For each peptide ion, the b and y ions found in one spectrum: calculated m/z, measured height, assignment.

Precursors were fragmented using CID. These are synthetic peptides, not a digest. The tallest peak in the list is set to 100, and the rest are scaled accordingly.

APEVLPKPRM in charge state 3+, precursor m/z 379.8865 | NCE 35
peak 150.058 1 "y1"
peak 169.097 9 "b2"
peak 202.110 1 "y3²⁺"
peak 266.157 2 "y4²⁺"
peak 298.140 2 "b3"
peak 314.684 7 "y5²⁺"
peak 368.224 5 "b7²⁺"
peak 371.226 16 "y6²⁺"
peak 397.208 1 "b4"
peak 403.212 9 "y3"
peak 420.760 11 "y7²⁺"
peak 485.281 76 "y8²⁺"
peak 494.801 4 "b9²⁺"
peak 510.292 3 "b5"
peak 531.307 1 "y4"
peak 533.807 100 "y9²⁺"
peak 607.345 1 "b6"
peak 628.360 4 "y5"
peak 735.440 1 "b7"
peak 741.444 1 "y6"
peak 840.512 1 "y7"

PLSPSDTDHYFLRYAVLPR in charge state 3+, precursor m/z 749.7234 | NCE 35
peak 211.144 1 "b2"
peak 272.172 1 "y2"
peak 298.176 11 "b3"
peak 385.256 1 "y3"
peak 395.229 1 "b4"
peak 437.767 1 "y7²⁺"
peak 482.261 1 "b5"
peak 484.324 1 "y4"
peak 494.309 1 "y8²⁺"
peak 555.361 1 "y5"
peak 557.246 1 "b10²⁺"
peak 597.288 3 "b6"
peak 630.780 1 "b11²⁺"
peak 649.374 4 "y10²⁺"
peak 687.322 1 "b12²⁺"
peak 698.336 1 "b7"
peak 717.904 44 "y11²⁺"
peak 718.425 44 "y6"
peak 765.373 1 "b13²⁺"
peak 775.417 2 "y12²⁺"
peak 813.362 5 "b8"
peak 825.941 17 "y13²⁺"
peak 874.526 2 "y7"
peak 882.423 1 "b15²⁺"
peak 883.455 6 "y14²⁺"
peak 926.971 9 "y15²⁺"
peak 931.957 1 "b16²⁺"
peak 950.421 2 "b9"
peak 987.610 1 "y8"
peak 988.499 2 "b17²⁺"
peak 1019.013 100 "y17²⁺"
peak 1037.026 1 "b18²⁺"
peak 1113.485 1 "b10"
peak 1134.678 1 "y9"
peak 1260.553 1 "b11"
peak 1297.742 1 "y10"
peak 1373.637 1 "b12"
peak 1434.800 1 "y11"
peak 1529.738 1 "b13"

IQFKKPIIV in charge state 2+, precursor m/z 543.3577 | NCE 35
peak 231.170 16 "y2"
peak 242.150 62 "b2"
peak 259.160 1 "b4²⁺"
peak 285.205 1 "y5²⁺"
peak 344.254 1 "y3"
peak 389.218 13 "b3"
peak 422.786 9 "y7²⁺"
peak 428.276 13 "b7²⁺"
peak 441.307 12 "y4"
peak 484.818 62 "b8²⁺"
peak 486.816 22 "y8²⁺"
peak 517.313 5 "b4"
peak 569.402 15 "y5"
peak 645.408 9 "b5"
peak 697.497 20 "y6"
peak 742.461 2 "b6"
peak 844.565 100 "y7"
peak 855.545 28 "b7"
peak 968.629 4 "b8"
peak 972.624 1 "y8"

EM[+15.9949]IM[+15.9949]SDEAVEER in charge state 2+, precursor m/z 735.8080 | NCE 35
peak 277.085 3 "b2"
peak 304.162 21 "y2"
peak 366.680 1 "y6²⁺"
peak 390.169 2 "b3"
peak 424.193 1 "y7²⁺"
peak 433.204 100 "y3"
peak 467.709 1 "y8²⁺"
peak 532.273 33 "y4"
peak 537.205 2 "b4"
peak 541.227 5 "y9²⁺"
peak 597.769 25 "y10²⁺"
peak 603.310 30 "y5"
peak 624.237 1 "b5"
peak 671.287 5 "y11²⁺"
peak 732.352 1 "y6"
peak 847.379 18 "y7"
peak 868.306 2 "b7"
peak 934.411 67 "y8"
peak 939.343 3 "b8"
peak 1038.412 12 "b9"
peak 1081.447 27 "y9"
peak 1167.454 3 "b10"
peak 1194.531 13 "y10"
peak 1296.497 2 "b11"
peak 1341.566 1 "y11"

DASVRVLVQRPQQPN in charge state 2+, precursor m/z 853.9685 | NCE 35
peak 274.103 1 "b3"
peak 358.172 1 "y3"
peak 371.216 1 "b7²⁺"
peak 373.172 1 "b4"
peak 434.225 1 "y7²⁺"
peak 486.231 1 "y4"
peak 529.273 4 "b5"
peak 540.301 1 "y9²⁺"
peak 562.830 3 "b10²⁺"
peak 583.283 4 "y5"
peak 589.836 1 "y10²⁺"
peak 611.357 2 "b11²⁺"
peak 628.341 2 "b6"
peak 667.886 2 "y11²⁺"
peak 675.386 3 "b12²⁺"
peak 717.420 2 "y12²⁺"
peak 739.385 18 "y6"
peak 739.415 18 "b13²⁺"
peak 741.425 4 "b7"
peak 760.936 2 "y13²⁺"
peak 787.942 100 "b14²⁺"
peak 796.455 82 "y14²⁺"
peak 840.494 4 "b8"
peak 867.443 2 "y7"
peak 966.512 5 "y8"
peak 968.552 6 "b9"
peak 1079.596 7 "y9"
peak 1124.653 5 "b10"
peak 1178.664 6 "y10"
peak 1221.706 1 "b11"
peak 1334.765 1 "y11"
peak 1349.765 1 "b12"
peak 1433.833 1 "y12"

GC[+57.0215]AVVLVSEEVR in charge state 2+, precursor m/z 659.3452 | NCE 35
peak 218.059 4 "b2"
peak 274.187 10 "y2"
peak 289.096 17 "b3"
peak 388.165 28 "b4"
peak 403.230 15 "y3"
peak 416.232 3 "y7²⁺"
peak 465.766 2 "y8²⁺"
peak 487.233 37 "b5"
peak 515.301 2 "y9²⁺"
peak 532.273 40 "y4"
peak 550.819 3 "y10²⁺"
peak 600.317 54 "b6"
peak 619.305 100 "y5"
peak 630.834 28 "y11²⁺"
peak 699.386 81 "b7"
peak 718.373 68 "y6"
peak 786.418 38 "b8"
peak 831.457 80 "y7"
peak 915.460 10 "b9"
peak 930.525 77 "y8"
peak 1029.594 22 "y9"
peak 1044.503 13 "b10"
peak 1100.631 13 "y10"
peak 1143.571 26 "b11"

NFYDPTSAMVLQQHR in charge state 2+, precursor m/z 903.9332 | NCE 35
peak 262.119 2 "b2"
peak 312.178 5 "y2"
peak 425.182 10 "b3"
peak 440.236 10 "y3"
peak 456.248 1 "y7²⁺"
peak 535.282 4 "y9²⁺"
peak 540.209 13 "b4"
peak 568.295 25 "y4"
peak 634.332 100 "y11²⁺"
peak 637.262 1 "b5"
peak 681.379 38 "y5"
peak 691.846 24 "y12²⁺"
peak 738.309 6 "b6"
peak 773.378 36 "y13²⁺"
peak 780.448 24 "y6"
peak 816.877 3 "b14²⁺"
peak 825.341 4 "b7"
peak 846.912 9 "y14²⁺"
peak 896.378 12 "b8"
peak 911.488 19 "y7"
peak 982.525 16 "y8"
peak 1027.419 6 "b9"
peak 1069.557 17 "y9"
peak 1126.487 12 "b10"
peak 1170.605 6 "y10"
peak 1239.571 9 "b11"
peak 1267.658 86 "y11"
peak 1367.630 4 "b12"
peak 1382.685 21 "y12"
peak 1495.689 3 "b13"
peak 1545.748 5 "y13"
peak 1632.748 6 "b14"

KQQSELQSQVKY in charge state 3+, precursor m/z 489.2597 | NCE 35
peak 182.081 12 "y1"
peak 193.113 1 "b3²⁺"
peak 205.126 1 "y3²⁺"
peak 236.629 1 "b4²⁺"
peak 257.161 1 "b2"
peak 269.155 1 "y4²⁺"
peak 301.151 1 "b5²⁺"
peak 310.176 6 "y2"
peak 312.671 2 "y5²⁺"
peak 357.693 4 "b6²⁺"
peak 376.701 2 "y6²⁺"
peak 385.219 1 "b3"
peak 409.245 4 "y3"
peak 421.722 10 "b7²⁺"
peak 433.243 3 "y7²⁺"
peak 465.238 2 "b8²⁺"
peak 472.251 1 "b4"
peak 497.764 1 "y8²⁺"
peak 529.267 5 "b9²⁺"
peak 537.303 4 "y4"
peak 541.280 1 "y9²⁺"
peak 578.801 11 "b10²⁺"
peak 601.294 7 "b5"
peak 605.309 1 "y10²⁺"
peak 624.335 11 "y5"
peak 642.849 100 "b11²⁺"
peak 669.338 1 "y11²⁺"
peak 714.378 4 "b6"
peak 752.394 4 "y6"
peak 842.437 2 "b7"
peak 865.478 1 "y7"
peak 929.469 1 "b8"
peak 994.520 1 "y8"
peak 1057.527 1 "b9"
peak 1081.552 1 "y9"
peak 1156.596 3 "b10"

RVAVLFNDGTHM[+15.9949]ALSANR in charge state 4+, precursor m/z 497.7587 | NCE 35
peak 175.119 3 "y1"
peak 180.603 1 "y3²⁺"
peak 224.119 3 "y4²⁺"
peak 256.177 3 "b2"
peak 270.187 13 "b5²⁺"
peak 280.661 4 "y5²⁺"
peak 289.162 3 "y2"
peak 316.180 2 "y6²⁺"
peak 327.214 3 "b3"
peak 339.503 2 "y9³⁺"
peak 343.721 20 "b6²⁺"
peak 358.510 2 "y10³⁺"
peak 360.199 12 "y3"
peak 389.697 4 "y7²⁺"
peak 400.742 16 "b7²⁺"
peak 404.216 3 "b11³⁺"
peak 426.282 41 "b4"
peak 434.867 40 "y12³⁺"
peak 447.231 67 "y4"
peak 453.228 23 "b12³⁺"
peak 458.227 31 "y8²⁺"
peak 458.256 31 "b8²⁺"
peak 476.907 27 "b13³⁺"
peak 483.889 82 "y13³⁺"
peak 486.767 23 "b9²⁺"
peak 508.751 16 "y9²⁺"
peak 514.601 21 "b14³⁺"
peak 537.261 62 "y10²⁺"
peak 537.291 62 "b10²⁺"
peak 539.366 83 "b5"
peak 543.612 16 "b15³⁺"
peak 554.607 5 "y15³⁺"
peak 560.315 10 "y5"
peak 567.291 11 "b16³⁺"
peak 578.286 4 "y16³⁺"
peak 594.775 58 "y11²⁺"
peak 605.820 13 "b11²⁺"
peak 611.309 7 "y17³⁺"
peak 631.352 10 "y6"
peak 651.796 100 "y12²⁺"
peak 679.338 10 "b12²⁺"
peak 686.435 25 "b6"
peak 714.856 62 "b13²⁺"
peak 725.331 34 "y13²⁺"
peak 771.398 8 "b14²⁺"
peak 778.388 1 "y7"
peak 781.873 3 "y14²⁺"
peak 800.478 1 "b7"
peak 814.914 1 "b15²⁺"
peak 831.407 1 "y15²⁺"
peak 850.433 1 "b16²⁺"
peak 866.925 1 "y16²⁺"
peak 907.454 1 "b17²⁺"
peak 915.447 1 "y8"
peak 915.505 1 "b8"
peak 972.526 1 "b9"
peak 1302.586 1 "y12"

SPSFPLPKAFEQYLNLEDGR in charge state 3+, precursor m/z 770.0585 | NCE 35
peak 232.140 2 "y2"
peak 272.124 1 "b3"
peak 295.151 1 "y5²⁺"
peak 347.167 3 "y3"
peak 352.172 1 "y6²⁺"
peak 408.714 1 "y7²⁺"
peak 419.193 7 "b4"
peak 463.261 1 "b9²⁺"
peak 476.210 8 "y4"
peak 490.246 1 "y8²⁺"
peak 516.245 1 "b5"
peak 554.275 2 "y9²⁺"
peak 589.294 7 "y5"
peak 601.316 2 "b11²⁺"
peak 618.796 1 "y10²⁺"
peak 629.329 7 "b6"
peak 665.346 4 "b12²⁺"
peak 692.331 2 "y11²⁺"
peak 703.337 24 "y6"
peak 726.382 4 "b7"
peak 746.877 12 "b13²⁺"
peak 791.897 1 "y13²⁺"
peak 816.421 13 "y7"
peak 840.423 12 "y14²⁺"
peak 854.477 2 "b8"
peak 860.441 5 "b15²⁺"
peak 916.983 4 "b16²⁺"
peak 925.514 2 "b9"
peak 945.491 100 "y16²⁺"
peak 979.484 8 "y8"
peak 981.504 6 "b17²⁺"
peak 1019.026 11 "y17²⁺"
peak 1039.017 4 "b18²⁺"
peak 1067.528 3 "b19²⁺"
peak 1072.583 2 "b10"
peak 1107.543 3 "y9"
peak 1111.068 1 "y19²⁺"
peak 1201.625 1 "b11"
peak 1236.585 1 "y10"
peak 1329.684 1 "b12"
peak 1454.691 1 "y12"
peak 1492.747 1 "b13"
peak 1605.831 1 "b14"

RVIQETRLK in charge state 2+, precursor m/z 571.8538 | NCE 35
peak 249.163 1 "b4²⁺"
peak 256.177 2 "b2"
peak 259.176 1 "y4²⁺"
peak 260.197 4 "y2"
peak 364.208 1 "b6²⁺"
peak 369.261 4 "b3"
peak 387.727 2 "y6²⁺"
peak 416.298 2 "y3"
peak 442.259 48 "b7²⁺"
peak 444.269 4 "y7²⁺"
peak 493.803 10 "y8²⁺"
peak 497.319 8 "b4"
peak 498.801 14 "b8²⁺"
peak 517.346 83 "y4"
peak 626.362 100 "b5"
peak 646.388 4 "y5"
peak 727.410 8 "b6"
peak 774.447 4 "y6"
peak 883.511 3 "b7"
peak 887.531 7 "y7"
peak 986.599 9 "y8"
peak 996.595 7 "b8"

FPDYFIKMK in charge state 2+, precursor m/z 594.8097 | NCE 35
peak 245.128 6 "b2"
peak 260.170 3 "y4²⁺"
peak 278.153 24 "y2"
peak 333.704 4 "y5²⁺"
peak 360.155 11 "b3"
peak 406.248 9 "y3"
peak 415.236 3 "y6²⁺"
peak 456.237 1 "b7²⁺"
peak 472.749 21 "y7²⁺"
peak 519.332 13 "y4"
peak 521.276 100 "y8²⁺"
peak 521.757 100 "b8²⁺"
peak 523.219 11 "b4"
peak 666.401 26 "y5"
peak 670.287 4 "b5"
peak 783.371 9 "b6"
peak 829.464 22 "y6"
peak 911.466 17 "b7"
peak 944.491 33 "y7"
peak 1041.544 19 "y8"
peak 1042.507 18 "b8"